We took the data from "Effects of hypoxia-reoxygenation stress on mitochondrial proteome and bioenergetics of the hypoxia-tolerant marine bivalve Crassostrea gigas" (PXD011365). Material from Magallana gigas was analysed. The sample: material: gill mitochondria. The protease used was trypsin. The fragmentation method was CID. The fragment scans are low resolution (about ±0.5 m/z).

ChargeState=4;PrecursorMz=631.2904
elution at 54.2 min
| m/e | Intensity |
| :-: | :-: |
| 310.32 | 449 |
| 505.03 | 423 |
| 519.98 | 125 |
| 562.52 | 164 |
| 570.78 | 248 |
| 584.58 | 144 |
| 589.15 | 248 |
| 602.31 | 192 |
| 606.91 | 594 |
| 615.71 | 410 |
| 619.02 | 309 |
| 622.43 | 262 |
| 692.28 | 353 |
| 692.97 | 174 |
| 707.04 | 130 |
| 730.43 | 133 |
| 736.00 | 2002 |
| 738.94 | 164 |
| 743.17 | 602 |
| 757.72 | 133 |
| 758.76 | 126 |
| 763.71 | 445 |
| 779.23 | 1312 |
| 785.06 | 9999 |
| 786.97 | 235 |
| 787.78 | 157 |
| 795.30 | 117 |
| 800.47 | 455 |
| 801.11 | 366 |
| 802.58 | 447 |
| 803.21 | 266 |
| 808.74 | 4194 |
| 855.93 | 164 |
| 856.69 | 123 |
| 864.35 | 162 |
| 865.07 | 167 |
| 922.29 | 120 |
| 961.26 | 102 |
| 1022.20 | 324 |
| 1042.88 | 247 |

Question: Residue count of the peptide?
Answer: Peptide length = 20 residues.

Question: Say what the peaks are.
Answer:
y2	310.32
y7 2+	505.03
y9 2+	619.02
y10 2+	692.28
y11 2+	743.17
y12 2+	800.47
y17 3+	736.00
y18 3+	785.06
y19 3+	808.74

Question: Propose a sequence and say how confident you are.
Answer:
  VAM[+15.9949]SKFDQDTFIDYDKYEYK	0.99

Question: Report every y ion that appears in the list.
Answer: y2, y7, y9, y10, y11, y12, y17, y18 and y19.

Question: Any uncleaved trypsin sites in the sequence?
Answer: The peptide has 2, after K5 and K16.